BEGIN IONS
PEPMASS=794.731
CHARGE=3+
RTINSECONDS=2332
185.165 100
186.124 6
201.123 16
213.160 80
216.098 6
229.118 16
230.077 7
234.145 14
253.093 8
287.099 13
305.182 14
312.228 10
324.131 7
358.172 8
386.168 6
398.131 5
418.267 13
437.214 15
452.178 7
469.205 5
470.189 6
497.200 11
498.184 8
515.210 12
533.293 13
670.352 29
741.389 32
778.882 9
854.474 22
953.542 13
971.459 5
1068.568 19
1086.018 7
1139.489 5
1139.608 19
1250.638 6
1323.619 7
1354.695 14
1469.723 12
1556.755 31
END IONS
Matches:
1. VIVEGDNVSDSQADVLAHDIASK: 99%
Modified residues: none; Formula: C100H164N28O39; Calculated mass: 2381.1710 Da; Matched intensity: 86%; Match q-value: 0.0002; Protein match: Ribonuclease Y (rny, Q8KEF5); Protein positions: 476-498; Species: Chlorobaculum tepidum; Residues the ladder does not order: V1-I2, G5-V8, S11-Q12, S22-K23
Assignments: {"a(2)": 185.17, "b(2)": 213.16, "y(7)": 741.39, "y(15)": 1556.76, "y(6)": 670.35, "y(8)": 854.47, "y(11)": 1139.61, "y(10)": 1068.57, "y(4)-NH3++": 201.12, "int(VE)": 229.12, "int(LAHD)": 437.21, "y(3)": 305.18, "y(13)": 1354.70, "y(2)": 234.15, "y(5)": 533.29, "y(9)": 953.54, "y(4)": 418.27, "int(GDN)": 287.10, "y(14)": 1469.72, "b(3)": 312.23, "y(15)++": 778.88, "int(HD)": 253.09, "int(AHD)": 324.13, "int(DN)": 230.08, "int(GDNV)": 386.17, "y(12)-NH3": 1250.64, "int(SQ)": 216.10, "y(19)++": 971.46}

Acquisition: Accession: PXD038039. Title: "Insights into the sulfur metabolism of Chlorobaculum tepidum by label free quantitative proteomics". The sample was prepared from Chlorobaculum tepidum TLS. The sample: material: extracellular sulfur globules; time: 40 hours post incubation. enzyme=trypsin. Method used for fragmentation: HCD.